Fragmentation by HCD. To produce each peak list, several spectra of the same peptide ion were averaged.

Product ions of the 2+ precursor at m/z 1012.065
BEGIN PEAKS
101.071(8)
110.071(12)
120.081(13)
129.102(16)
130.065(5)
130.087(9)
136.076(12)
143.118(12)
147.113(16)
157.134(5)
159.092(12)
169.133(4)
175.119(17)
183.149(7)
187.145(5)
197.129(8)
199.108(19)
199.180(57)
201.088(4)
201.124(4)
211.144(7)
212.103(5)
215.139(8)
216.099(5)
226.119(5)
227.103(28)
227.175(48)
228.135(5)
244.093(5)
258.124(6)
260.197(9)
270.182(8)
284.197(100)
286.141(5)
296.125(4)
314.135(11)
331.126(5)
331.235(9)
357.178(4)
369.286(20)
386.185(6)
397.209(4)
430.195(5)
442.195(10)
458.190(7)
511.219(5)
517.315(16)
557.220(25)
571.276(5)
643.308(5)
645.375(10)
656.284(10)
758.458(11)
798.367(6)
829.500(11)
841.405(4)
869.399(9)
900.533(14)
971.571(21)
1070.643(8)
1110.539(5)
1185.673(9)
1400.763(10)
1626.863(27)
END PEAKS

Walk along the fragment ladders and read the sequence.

With m/z 1012.065 and charge 2+, the precursor has a neutral mass of 2022.115 Da.

y series, reading in from the C-terminus, initial value water plus a proton (19.018):
y1 147.113: +128.095 = K
y2 260.197: +113.084 = L/I
y3 331.235: +71.038 = A
y4 517.315: +186.080 = W
y5 645.375: +128.060 = Q
y6 758.458: +113.083 = L/I
y7 829.500: +71.042 = A
y8 900.533: +71.033 = A
y9 971.571: +71.038 = A
y10 1070.643: +99.072 = V
y11 1185.673: +115.030 = D
y13 1400.763: +215.090 = tentatively N + T, or Q + S, order unknown
y15 1626.863: +226.100 = tentatively E + P, order unknown
Going from the last y ion to the whole peptide (MH+): 396.26 = a stretch of undetermined residues

Take a proton (1.007) as the start and read the b series from the N-terminus:
b2 227.175: +226.168 = a mass that would fit L/I + L/I
b3 284.197: +57.022 = G

Between the cleavages of b 284.197 and y 1626.863, by the precursor mass: 113.07 = L/I

These singly charged ions give only part of the sequence: {226.168}GL{226.100}{215.090}DVAAALQWALK. I and L are not distinguished.

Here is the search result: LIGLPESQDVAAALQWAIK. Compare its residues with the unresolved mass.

LI accounts for the 226.168 gap (calc. 226.168).
PE accounts for the 226.100 gap (calc. 226.095).
SQ accounts for the 215.090 gap (calc. 215.091).
Peptide mass: 2022.115 Da (calculated).

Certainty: 99%
Interpreted peaks:
101.071  immonium Q
129.102  y1-H2O
130.087  y1-NH3
147.113  y1
159.092  immonium W
183.149  int(LP-CO)
199.108  int(PE-CO)
199.180  a2
211.144  int(LP)
216.099  int(SQ)
227.103  int(PE)
227.175  b2
244.093  int(QD)
258.124  int(WA)
260.197  y2
284.197  b3
286.141  int(DVA)
296.125  int(PES-H2O)
314.135  int(PES)
331.126  int(SQD)
331.235  y3
357.178  int(DVAA)
386.185  int(QWA)
397.209  int(GLPE)
430.195  int(SQDV)
442.195  int(PESQ)
517.315  y4
557.220  int(PESQD)
645.375  y5
656.284  int(PESQDV)
758.458  y6
829.500  y7
900.533  y8
971.571  y9
1070.643  y10
1185.673  y11
1400.763  y13
1626.863  y15